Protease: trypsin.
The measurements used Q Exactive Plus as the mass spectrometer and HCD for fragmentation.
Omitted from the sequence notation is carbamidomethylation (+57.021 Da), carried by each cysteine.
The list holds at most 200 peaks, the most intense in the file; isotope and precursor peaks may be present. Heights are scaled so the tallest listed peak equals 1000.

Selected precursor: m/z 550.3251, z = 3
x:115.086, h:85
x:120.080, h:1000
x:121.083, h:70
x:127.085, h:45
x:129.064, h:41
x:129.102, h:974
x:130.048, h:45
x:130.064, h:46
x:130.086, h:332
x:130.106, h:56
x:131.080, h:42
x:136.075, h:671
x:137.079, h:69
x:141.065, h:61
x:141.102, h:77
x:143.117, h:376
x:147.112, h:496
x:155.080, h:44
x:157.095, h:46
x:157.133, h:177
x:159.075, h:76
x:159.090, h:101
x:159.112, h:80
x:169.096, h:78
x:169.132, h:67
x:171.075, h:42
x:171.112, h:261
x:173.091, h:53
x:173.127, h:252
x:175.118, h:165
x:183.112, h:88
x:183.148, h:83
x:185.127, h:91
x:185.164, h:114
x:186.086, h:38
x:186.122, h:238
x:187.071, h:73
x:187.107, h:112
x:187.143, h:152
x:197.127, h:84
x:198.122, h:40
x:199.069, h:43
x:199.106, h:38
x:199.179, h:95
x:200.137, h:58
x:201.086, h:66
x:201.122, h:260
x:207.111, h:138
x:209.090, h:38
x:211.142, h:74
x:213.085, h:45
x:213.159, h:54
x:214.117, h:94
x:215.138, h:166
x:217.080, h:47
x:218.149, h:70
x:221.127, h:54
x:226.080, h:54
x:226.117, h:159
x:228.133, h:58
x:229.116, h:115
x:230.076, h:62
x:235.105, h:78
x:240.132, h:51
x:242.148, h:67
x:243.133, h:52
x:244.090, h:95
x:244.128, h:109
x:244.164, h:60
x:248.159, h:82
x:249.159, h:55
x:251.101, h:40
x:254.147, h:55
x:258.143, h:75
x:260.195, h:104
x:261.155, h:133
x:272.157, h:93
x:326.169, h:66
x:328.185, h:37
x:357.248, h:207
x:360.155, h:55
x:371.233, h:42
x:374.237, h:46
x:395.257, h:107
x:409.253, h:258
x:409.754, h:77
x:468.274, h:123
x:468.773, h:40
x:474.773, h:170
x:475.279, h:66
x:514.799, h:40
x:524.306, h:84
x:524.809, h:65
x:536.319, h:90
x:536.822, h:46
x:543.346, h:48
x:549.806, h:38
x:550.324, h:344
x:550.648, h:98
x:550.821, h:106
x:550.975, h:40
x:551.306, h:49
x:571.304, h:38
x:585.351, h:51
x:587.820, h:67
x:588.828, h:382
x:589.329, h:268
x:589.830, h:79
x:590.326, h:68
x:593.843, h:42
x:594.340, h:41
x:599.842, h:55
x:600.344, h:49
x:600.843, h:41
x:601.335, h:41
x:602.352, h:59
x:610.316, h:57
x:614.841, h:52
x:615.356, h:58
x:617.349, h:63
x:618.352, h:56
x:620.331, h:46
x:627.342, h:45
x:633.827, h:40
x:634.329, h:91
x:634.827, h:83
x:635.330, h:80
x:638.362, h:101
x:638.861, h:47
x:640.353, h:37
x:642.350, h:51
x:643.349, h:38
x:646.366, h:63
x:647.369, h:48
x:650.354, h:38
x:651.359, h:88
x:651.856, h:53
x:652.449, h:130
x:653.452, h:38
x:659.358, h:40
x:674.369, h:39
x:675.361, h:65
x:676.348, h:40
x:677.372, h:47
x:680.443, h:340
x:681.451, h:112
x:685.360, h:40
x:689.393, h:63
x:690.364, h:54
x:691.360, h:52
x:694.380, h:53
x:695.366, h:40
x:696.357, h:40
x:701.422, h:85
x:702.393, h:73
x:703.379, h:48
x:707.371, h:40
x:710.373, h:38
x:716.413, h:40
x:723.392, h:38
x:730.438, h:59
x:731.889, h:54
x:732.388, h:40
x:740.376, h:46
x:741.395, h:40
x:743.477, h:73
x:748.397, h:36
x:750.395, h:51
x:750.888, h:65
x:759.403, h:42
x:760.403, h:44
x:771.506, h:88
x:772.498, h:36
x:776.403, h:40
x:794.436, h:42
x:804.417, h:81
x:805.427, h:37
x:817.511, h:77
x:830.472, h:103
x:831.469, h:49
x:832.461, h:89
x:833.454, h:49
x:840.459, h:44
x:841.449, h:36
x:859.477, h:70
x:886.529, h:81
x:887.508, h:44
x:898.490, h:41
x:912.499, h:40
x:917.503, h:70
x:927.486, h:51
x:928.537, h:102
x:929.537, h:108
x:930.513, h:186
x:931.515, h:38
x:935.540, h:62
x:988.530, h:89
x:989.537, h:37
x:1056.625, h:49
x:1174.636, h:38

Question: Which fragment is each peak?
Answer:
  147.112 y1+
  261.155 y2+
  131.080 y2++
  374.237 y3+
  602.352 y5+
  701.422 y6+
  832.461 y7+
  215.138 b2+
  371.233 b3+
  186.122 b3++
  680.443 b6+
  409.253 b7++
  474.773 b8++
  524.306 b9++
  588.828 b10++
  638.362 b11++
  129.102 y1-H2O+
  130.086 y1-NH3+
  244.128 y2-NH3+
  197.127 b2-H2O+
  187.143 a2+
  652.449 a6+
  550.324 parent+++
  328.185 VEV internal
  360.155 MVE internal
  409.754 b7++ iso1
  475.279 b8++ iso1
  524.809 b9++ iso1
  589.329 b10++ iso1
  589.830 b10++ iso2
  638.861 b11++ iso1
  653.452 a6+ iso1
  681.451 b6+ iso1

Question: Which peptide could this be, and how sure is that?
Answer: TIRIPVHMVEVINK
Estimated confidence: 99%

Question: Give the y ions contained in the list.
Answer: y1, y2, y3, y5, y6 and y7.

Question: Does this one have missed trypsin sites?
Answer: 1: after R3.